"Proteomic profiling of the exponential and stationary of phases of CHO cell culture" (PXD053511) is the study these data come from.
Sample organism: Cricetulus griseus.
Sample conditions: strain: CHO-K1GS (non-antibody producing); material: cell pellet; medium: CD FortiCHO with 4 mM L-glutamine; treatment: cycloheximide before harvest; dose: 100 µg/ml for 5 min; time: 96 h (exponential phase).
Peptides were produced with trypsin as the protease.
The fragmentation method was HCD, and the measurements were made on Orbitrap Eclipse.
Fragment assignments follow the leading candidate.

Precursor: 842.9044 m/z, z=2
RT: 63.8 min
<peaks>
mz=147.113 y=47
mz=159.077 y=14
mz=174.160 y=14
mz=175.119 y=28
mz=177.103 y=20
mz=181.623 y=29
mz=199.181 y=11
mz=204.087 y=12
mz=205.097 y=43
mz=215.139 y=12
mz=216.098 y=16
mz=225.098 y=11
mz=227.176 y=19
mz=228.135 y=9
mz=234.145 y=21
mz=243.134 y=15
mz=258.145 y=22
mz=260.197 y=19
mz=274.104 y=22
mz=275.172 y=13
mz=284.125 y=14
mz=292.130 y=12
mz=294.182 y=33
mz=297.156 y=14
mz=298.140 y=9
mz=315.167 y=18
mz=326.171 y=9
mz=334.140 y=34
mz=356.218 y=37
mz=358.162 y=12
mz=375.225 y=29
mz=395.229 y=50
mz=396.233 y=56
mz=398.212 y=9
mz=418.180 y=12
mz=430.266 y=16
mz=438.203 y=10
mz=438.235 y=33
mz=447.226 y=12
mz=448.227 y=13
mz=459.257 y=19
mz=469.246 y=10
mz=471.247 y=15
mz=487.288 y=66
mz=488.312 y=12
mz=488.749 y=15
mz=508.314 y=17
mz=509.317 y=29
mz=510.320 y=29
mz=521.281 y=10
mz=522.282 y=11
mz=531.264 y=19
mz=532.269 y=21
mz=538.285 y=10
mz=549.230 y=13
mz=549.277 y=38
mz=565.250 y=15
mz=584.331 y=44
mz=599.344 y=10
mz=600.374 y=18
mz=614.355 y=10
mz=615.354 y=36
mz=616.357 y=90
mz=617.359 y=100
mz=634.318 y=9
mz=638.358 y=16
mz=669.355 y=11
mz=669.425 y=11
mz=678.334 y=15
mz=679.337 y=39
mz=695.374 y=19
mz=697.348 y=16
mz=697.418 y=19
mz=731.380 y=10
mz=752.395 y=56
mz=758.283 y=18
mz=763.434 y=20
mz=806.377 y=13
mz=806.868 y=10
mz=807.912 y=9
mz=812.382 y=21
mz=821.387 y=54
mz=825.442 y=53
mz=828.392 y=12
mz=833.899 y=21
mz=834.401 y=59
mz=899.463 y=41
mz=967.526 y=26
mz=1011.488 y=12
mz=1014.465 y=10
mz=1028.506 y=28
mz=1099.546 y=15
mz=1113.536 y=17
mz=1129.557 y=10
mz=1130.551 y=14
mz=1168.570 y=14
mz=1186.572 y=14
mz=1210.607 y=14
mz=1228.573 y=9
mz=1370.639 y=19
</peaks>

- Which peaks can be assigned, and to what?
  147.113 → y1
216.098 → b2
234.145 → y2
297.156 → b3-H2O
298.140 → b3-NH3
315.167 → b3
430.266 → y4
487.288 → y5
600.374 → y6
758.283 → b7-NH3
763.434 → y7
833.899 → precursor-H2O++
967.526 → y9
1210.607 → y11
1370.639 → y12

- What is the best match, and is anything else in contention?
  {"QSVC[+57.0215]DQGFYIGPVSK": 0.99}